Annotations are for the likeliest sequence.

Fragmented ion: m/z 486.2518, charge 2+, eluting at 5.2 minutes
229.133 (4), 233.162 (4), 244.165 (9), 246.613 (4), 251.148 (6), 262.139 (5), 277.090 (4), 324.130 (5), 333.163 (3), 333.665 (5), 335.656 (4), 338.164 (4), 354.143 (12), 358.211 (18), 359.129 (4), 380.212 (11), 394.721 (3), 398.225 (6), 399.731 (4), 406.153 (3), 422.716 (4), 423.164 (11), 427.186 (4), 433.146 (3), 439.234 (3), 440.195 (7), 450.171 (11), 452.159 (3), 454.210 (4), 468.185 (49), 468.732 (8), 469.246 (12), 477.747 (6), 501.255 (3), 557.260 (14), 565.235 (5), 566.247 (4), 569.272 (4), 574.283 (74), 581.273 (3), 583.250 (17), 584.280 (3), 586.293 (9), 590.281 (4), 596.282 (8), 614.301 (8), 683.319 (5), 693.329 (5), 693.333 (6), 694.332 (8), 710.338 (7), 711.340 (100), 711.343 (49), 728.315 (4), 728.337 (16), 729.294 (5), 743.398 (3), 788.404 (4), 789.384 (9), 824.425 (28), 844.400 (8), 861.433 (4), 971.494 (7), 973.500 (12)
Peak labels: 233.162 a2, 244.165 y2, 354.143 internal HSE, 358.211 y3, 380.212 b3-18, 398.225 b3, 468.185 internal HSEN, 469.246 y4-18, 557.260 y5-17, 574.283 y5, 596.282 b5-18, 614.301 b5, 693.333 y6-18, 711.343 y6, 728.337 b6, 824.425 y7, 971.494 p
Peptide call: FLHSENPK (prob. 98%)
Modifications: none | Elemental formula: C44H66N12O13 | Mass error: +1.9 ppm | Cleavages seen: 5 of 7 | Neutral mass: 970.489 Da

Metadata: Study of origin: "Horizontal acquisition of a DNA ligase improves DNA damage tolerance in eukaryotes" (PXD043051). The sample material stems from Adineta vaga. Peptides were generated by digestion with trypsin. The peptides were measured on timsTOF Pro.